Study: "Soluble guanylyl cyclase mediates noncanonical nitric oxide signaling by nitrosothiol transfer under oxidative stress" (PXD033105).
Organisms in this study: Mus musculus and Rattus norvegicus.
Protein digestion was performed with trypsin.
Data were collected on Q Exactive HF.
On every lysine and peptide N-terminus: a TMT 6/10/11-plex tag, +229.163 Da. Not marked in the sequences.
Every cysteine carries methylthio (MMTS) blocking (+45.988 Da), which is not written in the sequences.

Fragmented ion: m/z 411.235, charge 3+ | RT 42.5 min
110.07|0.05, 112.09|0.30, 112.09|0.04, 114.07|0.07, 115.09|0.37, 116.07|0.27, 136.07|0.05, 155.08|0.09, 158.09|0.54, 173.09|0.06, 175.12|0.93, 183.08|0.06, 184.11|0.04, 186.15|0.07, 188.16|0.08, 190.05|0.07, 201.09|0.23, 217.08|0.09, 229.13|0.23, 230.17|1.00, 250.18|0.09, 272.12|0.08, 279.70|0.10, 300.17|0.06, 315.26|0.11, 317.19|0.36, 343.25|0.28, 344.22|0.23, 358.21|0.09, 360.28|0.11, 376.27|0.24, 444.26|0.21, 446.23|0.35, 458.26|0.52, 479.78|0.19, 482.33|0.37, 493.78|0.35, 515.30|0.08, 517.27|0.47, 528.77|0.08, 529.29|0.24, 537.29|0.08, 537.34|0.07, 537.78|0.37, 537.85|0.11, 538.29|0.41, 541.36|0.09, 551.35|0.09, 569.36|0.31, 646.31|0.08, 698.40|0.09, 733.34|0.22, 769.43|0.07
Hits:
1) LRSEAEAAR (0.99)
Modifications: only the fixed ones | Molecular formula: C48[13C]4H91N16[15N]O17 | Calculated monoisotopic mass: 1230.6883 Da | Cleavages seen: 8 of 8 | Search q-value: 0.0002 | Order taken from the database: none
Ions assigned:
ion	m/z
tag ion	230.17
y1	175.12
y1-NH3	158.09
b6 2+	458.26
y5	517.27
b2-NH3	482.33
y3	317.19
y4	446.23
b7 2+	493.78
b3-NH3	569.36
imm. R-NH3	112.09
b1	343.25
b8 2+	529.29
EA internal	201.09
y2-NH3	229.13
y7	733.34
a1	315.26
b4-NH3	698.40
b2 2+	250.18
b4 2+	358.21
SE internal	217.08
AEA internal	272.12
y6	646.31
b5-NH3	769.43
y3-NH3	300.17
EA-H2O internal	183.08
EA-CO internal	173.09